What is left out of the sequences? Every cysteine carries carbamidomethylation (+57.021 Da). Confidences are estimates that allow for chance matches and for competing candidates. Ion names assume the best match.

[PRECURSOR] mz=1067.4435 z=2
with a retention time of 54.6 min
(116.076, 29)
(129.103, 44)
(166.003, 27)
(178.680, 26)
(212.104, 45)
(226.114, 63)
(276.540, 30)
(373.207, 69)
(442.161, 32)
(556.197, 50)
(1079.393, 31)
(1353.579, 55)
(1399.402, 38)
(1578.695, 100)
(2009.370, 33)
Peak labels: {"y3": 373.207, "y11": 1353.579, "y13": 1578.695, "b2": 212.104, "b5": 556.197, "y1-H2O": 129.103}
Peptide candidates:
1. NPDNDPQGPWCYTTDPEK (confidence 0.60)
Neutral mass: 2132.872 Da

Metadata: Material from Homo sapiens was analysed. Sample details: material: hemodialysis membrane eluate; clinical group: end stage renal disease; treatment: hemodialysis; extract: chaotropic buffer elution; time: day 5; method: Orbitrap Exploris 480 with FAIMS. Digestion protease: trypsin. Dissociation method: HCD.